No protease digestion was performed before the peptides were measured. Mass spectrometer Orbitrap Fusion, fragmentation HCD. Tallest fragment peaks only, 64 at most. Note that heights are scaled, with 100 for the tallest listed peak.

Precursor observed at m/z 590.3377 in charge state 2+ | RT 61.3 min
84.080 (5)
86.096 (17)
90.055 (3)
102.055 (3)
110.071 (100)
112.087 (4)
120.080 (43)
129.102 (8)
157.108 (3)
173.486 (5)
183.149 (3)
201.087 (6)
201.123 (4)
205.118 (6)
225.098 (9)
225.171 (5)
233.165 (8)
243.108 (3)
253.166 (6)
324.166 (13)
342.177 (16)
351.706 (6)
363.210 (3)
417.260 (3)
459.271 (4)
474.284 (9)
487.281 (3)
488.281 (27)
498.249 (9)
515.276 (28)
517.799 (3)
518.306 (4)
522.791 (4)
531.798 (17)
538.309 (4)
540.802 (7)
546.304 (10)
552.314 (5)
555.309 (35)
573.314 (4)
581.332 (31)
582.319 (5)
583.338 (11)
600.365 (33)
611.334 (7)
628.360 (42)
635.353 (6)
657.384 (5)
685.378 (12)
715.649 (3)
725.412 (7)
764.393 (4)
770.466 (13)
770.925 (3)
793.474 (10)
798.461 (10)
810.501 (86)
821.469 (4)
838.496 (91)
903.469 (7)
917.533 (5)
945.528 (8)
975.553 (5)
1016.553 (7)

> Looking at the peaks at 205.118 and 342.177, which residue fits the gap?
Delta = 137.059; match: histidine (H) (residue mass 137.059).

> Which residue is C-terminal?
Valine [V].

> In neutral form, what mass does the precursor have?
The calculation (m/z − 1.00728) × 2 returns 1178.661 Da.

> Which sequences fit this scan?
RLMNLPLHSV, probability 0.99

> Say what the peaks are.
| m/z | ion |
|---|---|
| 86.096 | immonium L/I |
| 110.071 | immonium H |
| 112.087 | immonium R-NH3 |
| 205.118 | y2 |
| 225.098 | internal HS |
| 253.166 | b2-NH3 |
| 324.166 | y3-H2O |
| 342.177 | y3 |
| 363.210 | b6^2 |
| 487.281 | a4 |
| 488.281 | b8^2 |
| 498.249 | b4-NH3 |
| 515.276 | b4 |
| 522.791 | b9-H2O^2 |
| 531.798 | b9^2 |
| 552.314 | y5 |
| 581.332 | precursor-H2O^2 |
| 600.365 | a5 |
| 611.334 | b5-NH3 |
| 628.360 | b5 |
| 725.412 | b6 |
| 810.501 | a7 |
| 821.469 | b7-NH3 |
| 838.496 | b7 |
| 975.553 | b8 |

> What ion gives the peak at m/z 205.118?
m/z 205.118 corresponds to y2, i.e. the last 2 residues (SV), charge 1+.

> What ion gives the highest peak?
m/z 110.071 represents immonium H, namely the immonium ion of histidine.

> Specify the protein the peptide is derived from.
Protein Niban 1 (NIBAN1, Q9BZQ8), residues 395 to 404.

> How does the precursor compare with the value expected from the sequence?
+1.2 ppm, based on a calculated m/z of 590.3370.